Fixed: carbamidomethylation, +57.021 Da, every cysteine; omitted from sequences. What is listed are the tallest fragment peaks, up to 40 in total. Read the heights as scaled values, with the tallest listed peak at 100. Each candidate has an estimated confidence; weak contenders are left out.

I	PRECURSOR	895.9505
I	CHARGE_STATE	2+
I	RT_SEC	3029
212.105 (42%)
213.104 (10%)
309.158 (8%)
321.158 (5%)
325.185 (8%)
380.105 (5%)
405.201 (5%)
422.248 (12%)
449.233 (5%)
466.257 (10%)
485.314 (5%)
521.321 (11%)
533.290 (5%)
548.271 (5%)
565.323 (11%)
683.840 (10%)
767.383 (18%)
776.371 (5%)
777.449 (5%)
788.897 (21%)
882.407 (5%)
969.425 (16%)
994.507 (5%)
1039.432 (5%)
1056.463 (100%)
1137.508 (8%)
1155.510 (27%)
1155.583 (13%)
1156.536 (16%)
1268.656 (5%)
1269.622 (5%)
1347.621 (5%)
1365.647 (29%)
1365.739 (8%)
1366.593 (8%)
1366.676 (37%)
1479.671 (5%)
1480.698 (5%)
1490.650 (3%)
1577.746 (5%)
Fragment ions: 767.383 = y6, 882.407 = y7 +D, 969.425 = y8 +S, 1056.463 = y9 +S, 1155.510 = y10 +V, 1365.647 = y12 +PL, 788.897 = y14^2 +PN, 321.158 = y2-NH3, 1039.432 = y9-NH3, 1137.508 = y10-H2O, 212.105 = internal-PN, 309.158 = internal-PNP
Peptide: LTPNPLVSSDSDVQYR
How sure: 0.90
Other contenders: n/a
Formula: C77H123N21O28 | Intensity explained: 55% | Backbone bonds with an ion: 7 of 15 | Neutral mass: 1789.886 Da | Order taken from the database: L1-T2, P3-N4, P5-L6, S11-R16

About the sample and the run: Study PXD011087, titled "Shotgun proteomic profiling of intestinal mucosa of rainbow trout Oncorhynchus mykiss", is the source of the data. Sample origin: Oncorhynchus mykiss. Sample details: material: posterior intestinal mucosa; treatment: mock exposure (sterile tryptic soya broth); time: 3 days post exposure; extract: FASP tryptic digest. Protease for the digest: trypsin. Instrument for these spectra: TripleTOF 5600.